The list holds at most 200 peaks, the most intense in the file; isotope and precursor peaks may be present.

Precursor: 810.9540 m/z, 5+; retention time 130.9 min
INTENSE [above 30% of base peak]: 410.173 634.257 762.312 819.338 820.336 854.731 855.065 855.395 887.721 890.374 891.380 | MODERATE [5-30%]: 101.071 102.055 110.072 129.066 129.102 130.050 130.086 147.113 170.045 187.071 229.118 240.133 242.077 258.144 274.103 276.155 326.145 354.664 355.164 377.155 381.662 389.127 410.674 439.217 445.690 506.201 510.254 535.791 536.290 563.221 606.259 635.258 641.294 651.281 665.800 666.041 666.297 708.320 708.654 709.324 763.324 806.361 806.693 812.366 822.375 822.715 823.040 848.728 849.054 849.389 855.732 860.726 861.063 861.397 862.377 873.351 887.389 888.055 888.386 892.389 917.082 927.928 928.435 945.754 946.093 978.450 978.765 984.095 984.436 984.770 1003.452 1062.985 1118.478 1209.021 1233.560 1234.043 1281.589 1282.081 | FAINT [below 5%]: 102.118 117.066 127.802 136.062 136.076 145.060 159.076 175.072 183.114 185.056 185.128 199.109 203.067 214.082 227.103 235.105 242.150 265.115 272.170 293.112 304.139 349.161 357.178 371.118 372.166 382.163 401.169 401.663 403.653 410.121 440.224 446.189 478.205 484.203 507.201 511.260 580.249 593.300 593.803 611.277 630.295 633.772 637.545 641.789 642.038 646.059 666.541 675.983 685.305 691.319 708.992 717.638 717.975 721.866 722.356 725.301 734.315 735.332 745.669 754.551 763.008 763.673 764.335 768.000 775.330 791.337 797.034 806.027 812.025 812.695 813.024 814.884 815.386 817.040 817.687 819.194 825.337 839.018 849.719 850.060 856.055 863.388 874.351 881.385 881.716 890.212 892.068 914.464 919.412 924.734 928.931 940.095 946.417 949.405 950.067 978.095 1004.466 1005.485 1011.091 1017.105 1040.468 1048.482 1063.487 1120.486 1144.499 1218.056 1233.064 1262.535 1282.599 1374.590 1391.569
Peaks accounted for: y1 = 147.113 | y2 = 276.155 | y3 = 439.217 | y4 = 510.254 | y8 = 914.464 | y9^2 = 535.791 | y10^2 = 593.300 | y14^2 = 814.884 | y16^2 = 927.928 | y22^3 = 887.389 | y24^3 = 949.405 | b3 = 377.155 | b4 = 506.201 | b5 = 563.221 | b6 = 634.257 | b7 = 762.312 | b7^2 = 381.662 | b8 = 819.338 | b8^2 = 410.173 | b9 = 890.374 | b9^2 = 445.690 | b10 = 1003.452 | b11 = 1118.478 | b13 = 1262.535 | b14 = 1391.569 | y1-H2O = 129.102 | y1-NH3 = 130.086 | y2-H2O = 258.144 | y5-NH3 = 630.295 | y14-NH3^2 = 806.361 | y16-NH3^2 = 919.412 | y21-H3PO4^2 = 1233.064 | y22-H3PO4^2 = 1281.589 | b8-H2O^2 = 401.169 | b8-NH3^2 = 401.663 | b9-NH3 = 873.351 | a3 = 349.161 | a4 = 478.205 | a6 = 606.259 | a7 = 734.315 | a8 = 791.337 | a9 = 862.377 | int SG-CO = 117.066 | int GA = 129.066 | int SG = 145.060 | int EG-CO = 159.076 | int DS-CO = 175.072 | int DS-H2O = 185.056 | int AL = 185.128 | int EG = 187.071 | int EP-CO = 199.109 | int DS = 203.067 | int EP = 227.103 | int LD = 229.118 | int AY = 235.105 | int GAL = 242.150 | int YE-CO = 265.115 | int SGE = 274.103 | int YE = 293.112 | int GALD = 357.178 | int HAY = 372.166 | int DSGE = 389.127 | Imm-Q = 101.071 | Imm-E = 102.055 | Imm-H = 110.072 | Imm-Y = 136.076 | b7^2+i = 382.163 | b8^2+i = 410.674 | y3+i = 440.224 | b9^2+i = 446.189 | b4+i = 507.201 | y4+i = 511.260 | y9^2+i = 536.290 | y10^2+i = 593.803 | b6+i = 635.258 | y14^2+i = 815.386 | b8+i = 820.336 | b9-NH3+i = 874.351 | y22^3+i = 887.721 | y22^3+2i = 888.055 | y22^3+3i = 888.386 | b9+i = 891.380 | b9+2i = 892.389 | y16^2+i = 928.435 | y16^2+2i = 928.931 | y22-H3PO4^2+i = 1282.081
Peptide call: (-17.03)-QQHEGAQGALDSGEPPQC(+57.02)RS(+79.97)PEGEQEDRPGLHAYEK (confidence 99%)
PTMs: cyclisation to pyroglutamate on the N-terminus, carbamidomethylation on C18 and phosphorylation on S20
Theoretical neutral mass: 4049.7236 Da
Bond coverage: 21 of 35
Organism: Homo sapiens
Residues the ladder does not order: Q1-H3, P15-S20, P21-E22, G23-E26, P29-H32

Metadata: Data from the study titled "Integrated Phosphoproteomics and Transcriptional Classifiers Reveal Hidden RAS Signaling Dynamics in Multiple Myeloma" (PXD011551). The sample was obtained from Homo sapiens. Cleavage enzyme: trypsin. MS2 spectra: HCD, acquired on Q Exactive Plus.